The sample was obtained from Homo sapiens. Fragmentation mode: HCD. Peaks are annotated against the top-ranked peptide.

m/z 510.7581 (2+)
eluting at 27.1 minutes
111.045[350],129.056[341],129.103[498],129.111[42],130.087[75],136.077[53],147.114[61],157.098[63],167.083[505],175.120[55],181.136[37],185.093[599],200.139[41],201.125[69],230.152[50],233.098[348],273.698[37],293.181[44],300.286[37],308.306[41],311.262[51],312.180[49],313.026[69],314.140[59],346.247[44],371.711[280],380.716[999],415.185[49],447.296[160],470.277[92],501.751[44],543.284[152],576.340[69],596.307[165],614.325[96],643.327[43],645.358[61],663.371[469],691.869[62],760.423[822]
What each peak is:
* 147.114 = y1
* 346.247 = y3
* 447.296 = y4
* 576.340 = y5
* 663.371 = y6
* 760.423 = y7
* 380.716 = y7^2
* 129.103 = y1-H2O
* 130.087 = y1-NH3
* 200.139 = y2-H2O
* 201.125 = y2-NH3
* 645.358 = y6-H2O
* 371.711 = y7-H2O^2
* 233.098 = a2
* 501.751 = parent-H2O^2
* 157.098 = internal PS-CO
* 167.083 = internal PS-H2O
* 185.093 = internal PS
* 230.152 = internal TK
* 415.185 = internal PSET
* 543.284 = internal PSETK
Putative peptide: EMPSETKAK (0.99)
Modified residues: none; Mass error: +5.8 ppm; Order not fixed by the main ion series: E1-M2, K7-A8